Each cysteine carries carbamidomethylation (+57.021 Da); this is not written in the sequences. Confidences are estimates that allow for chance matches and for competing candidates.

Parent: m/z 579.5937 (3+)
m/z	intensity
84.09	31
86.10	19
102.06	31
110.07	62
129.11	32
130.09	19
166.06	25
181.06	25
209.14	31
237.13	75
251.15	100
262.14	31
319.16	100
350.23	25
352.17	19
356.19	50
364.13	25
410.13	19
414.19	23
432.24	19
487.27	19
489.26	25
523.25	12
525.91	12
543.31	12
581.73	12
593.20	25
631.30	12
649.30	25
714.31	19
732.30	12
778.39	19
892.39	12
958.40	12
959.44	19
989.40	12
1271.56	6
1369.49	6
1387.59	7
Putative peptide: LHVHDENNECGIGDK (99%)
Calculated mass: 1735.7584 Da | Intensity explained: 62% | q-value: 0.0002 | Stretches of unproven order: L1-H2, D5-N7, D14-K15
Identified fragments: 262.14 -> y2 | 319.16 -> y3 | 432.24 -> y4 | 489.26 -> y5 | 649.30 -> y6 | 892.39 -> y8 | 1387.59 -> y12 | 251.15 -> b2 | 350.23 -> b3 | 487.27 -> b4 | 959.44 -> b8 | 130.09 -> y1-NH3 | 631.30 -> y6-H2O | 989.40 -> y9-NH3 | 1369.49 -> y12-H2O | 414.19 -> b7-H2O++ | 209.14 -> HV-CO internal | 237.13 -> HV internal | 86.10 -> Imm-L/I | 110.07 -> Imm-H

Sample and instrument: Phosphopeptide enrichment by HAMMOC (hydroxy acid-modified metal oxide chromatography) followed by LC-MS/MS; some runs analyse a precipitate fraction. Protease for the digest: trypsin.